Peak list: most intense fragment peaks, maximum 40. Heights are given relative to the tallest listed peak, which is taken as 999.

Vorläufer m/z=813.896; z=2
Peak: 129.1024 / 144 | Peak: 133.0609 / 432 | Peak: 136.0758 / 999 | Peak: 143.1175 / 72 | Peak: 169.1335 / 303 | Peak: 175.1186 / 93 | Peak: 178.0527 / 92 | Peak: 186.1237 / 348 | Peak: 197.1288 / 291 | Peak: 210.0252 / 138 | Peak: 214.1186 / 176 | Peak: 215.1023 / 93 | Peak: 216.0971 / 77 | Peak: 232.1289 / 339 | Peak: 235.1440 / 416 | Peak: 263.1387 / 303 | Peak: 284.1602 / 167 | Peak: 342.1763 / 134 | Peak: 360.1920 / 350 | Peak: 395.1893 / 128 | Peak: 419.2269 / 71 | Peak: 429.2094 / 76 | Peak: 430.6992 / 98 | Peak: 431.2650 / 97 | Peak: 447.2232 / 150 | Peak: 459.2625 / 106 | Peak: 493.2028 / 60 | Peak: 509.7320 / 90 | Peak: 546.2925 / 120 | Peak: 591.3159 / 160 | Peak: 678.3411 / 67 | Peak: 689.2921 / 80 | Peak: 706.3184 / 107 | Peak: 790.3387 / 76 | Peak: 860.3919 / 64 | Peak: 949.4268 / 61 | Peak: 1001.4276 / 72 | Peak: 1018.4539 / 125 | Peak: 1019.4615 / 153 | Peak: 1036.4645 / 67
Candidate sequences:
* NVQSNYTAASPVYVN: 0.99
Elemental formula: C71H107N19O25 | Calculated mass: 1625.7686 Da | Intensity explained: 84% | Bond coverage: 9 of 14
Annotation: {"133.06": "y1", "136.08": "immonium Y", "169.13": "int(PV-CO)", "186.12": "a2", "197.13": "int(PV)", "214.12": "b2", "215.10": "y2-NH3", "216.10": "int(QS)", "232.13": "y2", "235.14": "int(VY-CO)", "263.14": "int(VY)", "284.16": "int(SPV)", "342.18": "b3", "360.19": "int(PVY)", "395.19": "y3", "429.21": "b4", "447.22": "int(SPVY)", "459.26": "int(PVYV)", "493.20": "int(QSNY)", "591.32": "y5", "678.34": "y6", "689.29": "b6-NH3", "706.32": "b6", "790.34": "b7-NH3", "860.39": "b8-H2O", "949.43": "b9", "1018.45": "b10-H2O", "1019.46": "b10-NH3", "1036.46": "b10"}

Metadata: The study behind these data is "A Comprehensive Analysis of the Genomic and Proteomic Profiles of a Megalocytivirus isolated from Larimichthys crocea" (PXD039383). Organism: Megalocytivirus sp. Experimental condition: strain: FD201807; material: purified virions; genome: OQ475017. Cleavage enzyme: trypsin. Which instrument and fragmentation? Q Exactive HF and HCD.